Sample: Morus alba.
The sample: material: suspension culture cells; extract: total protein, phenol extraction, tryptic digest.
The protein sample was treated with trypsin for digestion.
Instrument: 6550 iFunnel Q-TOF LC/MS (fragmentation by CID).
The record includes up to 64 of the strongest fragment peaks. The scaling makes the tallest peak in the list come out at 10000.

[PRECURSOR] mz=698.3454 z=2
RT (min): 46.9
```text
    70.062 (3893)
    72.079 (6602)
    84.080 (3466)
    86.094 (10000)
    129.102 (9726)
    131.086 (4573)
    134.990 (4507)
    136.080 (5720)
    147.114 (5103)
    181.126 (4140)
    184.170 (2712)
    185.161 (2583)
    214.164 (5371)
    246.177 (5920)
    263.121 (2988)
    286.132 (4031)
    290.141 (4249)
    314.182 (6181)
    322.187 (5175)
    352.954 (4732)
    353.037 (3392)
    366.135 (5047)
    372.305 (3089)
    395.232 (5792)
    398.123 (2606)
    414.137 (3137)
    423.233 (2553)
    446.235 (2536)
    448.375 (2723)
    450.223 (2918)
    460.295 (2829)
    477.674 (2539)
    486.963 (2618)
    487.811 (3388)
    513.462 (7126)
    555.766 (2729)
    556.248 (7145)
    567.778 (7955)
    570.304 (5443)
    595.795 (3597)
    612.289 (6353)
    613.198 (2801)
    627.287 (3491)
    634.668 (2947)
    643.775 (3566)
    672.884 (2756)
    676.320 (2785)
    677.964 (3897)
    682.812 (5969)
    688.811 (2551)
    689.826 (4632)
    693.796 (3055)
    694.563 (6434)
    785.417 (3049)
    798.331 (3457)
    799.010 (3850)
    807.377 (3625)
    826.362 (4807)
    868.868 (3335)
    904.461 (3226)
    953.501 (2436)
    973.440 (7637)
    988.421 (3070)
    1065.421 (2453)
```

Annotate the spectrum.
147.114  y1 +K
246.177  y2 +V
826.362  y8
973.440  y9 +F
555.766  y10++ +H
612.289  y11++ +L
423.233  b4
570.304  b5 +F
129.102  y1-H2O
689.826  p-NH3++
322.187  ALH internal
72.079  imm. V
84.080  imm. K-NH3
86.094  imm. L/I

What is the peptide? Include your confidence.
TALHFACGYGEVK
Confidence in the match: near certain

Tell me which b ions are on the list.
b4 and b5.

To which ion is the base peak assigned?
You are looking at imm. L/I at m/z 86.094, which corresponds to the immonium ion of leucine or isoleucine.

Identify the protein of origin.
Ankyrin repeat domain-containing protein 2 (L484_013768, W9QLS3, Morus notabilis), residues 341 to 353.

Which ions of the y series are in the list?
y1, y2, y8, y9, y10 and y11.